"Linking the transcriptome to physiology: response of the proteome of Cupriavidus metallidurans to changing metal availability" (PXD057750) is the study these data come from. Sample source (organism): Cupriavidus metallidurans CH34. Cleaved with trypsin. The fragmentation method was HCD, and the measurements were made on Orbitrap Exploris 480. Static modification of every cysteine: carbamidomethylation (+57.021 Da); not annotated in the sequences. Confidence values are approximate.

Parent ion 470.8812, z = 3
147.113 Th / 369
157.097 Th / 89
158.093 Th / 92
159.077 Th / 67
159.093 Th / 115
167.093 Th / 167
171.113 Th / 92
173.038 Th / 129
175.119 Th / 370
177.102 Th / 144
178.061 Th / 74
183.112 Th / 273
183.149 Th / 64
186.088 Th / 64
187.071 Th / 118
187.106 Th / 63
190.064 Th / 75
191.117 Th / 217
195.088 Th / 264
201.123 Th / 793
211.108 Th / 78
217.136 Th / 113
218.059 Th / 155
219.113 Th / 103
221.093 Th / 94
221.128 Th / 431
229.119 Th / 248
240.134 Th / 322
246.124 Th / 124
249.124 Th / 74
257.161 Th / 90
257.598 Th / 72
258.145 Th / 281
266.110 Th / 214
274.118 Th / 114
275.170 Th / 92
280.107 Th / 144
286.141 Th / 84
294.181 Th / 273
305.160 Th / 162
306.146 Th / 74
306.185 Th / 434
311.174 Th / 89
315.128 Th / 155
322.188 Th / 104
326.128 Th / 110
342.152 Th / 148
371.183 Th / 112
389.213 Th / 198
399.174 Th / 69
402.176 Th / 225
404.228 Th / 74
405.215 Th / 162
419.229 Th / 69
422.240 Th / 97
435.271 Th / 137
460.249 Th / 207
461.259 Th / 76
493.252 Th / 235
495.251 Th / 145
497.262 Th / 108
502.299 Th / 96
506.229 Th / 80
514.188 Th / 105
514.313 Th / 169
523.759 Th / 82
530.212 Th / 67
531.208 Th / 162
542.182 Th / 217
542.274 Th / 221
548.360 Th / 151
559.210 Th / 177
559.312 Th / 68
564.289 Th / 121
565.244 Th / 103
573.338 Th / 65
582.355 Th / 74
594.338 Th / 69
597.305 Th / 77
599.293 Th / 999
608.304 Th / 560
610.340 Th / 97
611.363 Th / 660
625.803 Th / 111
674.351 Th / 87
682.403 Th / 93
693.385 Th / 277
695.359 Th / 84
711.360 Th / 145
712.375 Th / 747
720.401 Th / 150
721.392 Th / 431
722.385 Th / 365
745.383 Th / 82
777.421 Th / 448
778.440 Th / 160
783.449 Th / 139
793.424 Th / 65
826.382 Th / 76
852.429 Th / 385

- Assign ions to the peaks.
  {"147.113": "y1", "190.064": "a2", "218.059": "b2", "280.107": "b5++", "294.181": "y2", "404.228": "y3-H2O", "405.215": "y3-NH3", "422.240": "y3", "495.251": "y8++", "523.759": "y9++", "559.210": "b5", "608.304": "y5", "625.803": "y11++", "721.392": "y6", "852.429": "y7"}

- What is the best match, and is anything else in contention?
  {"CGFGHMLGEQFK": "secure, 99%"}

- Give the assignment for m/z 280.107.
  m/z 280.107 represents b5++, namely the first 5 residues (CGFGH), charge 2+.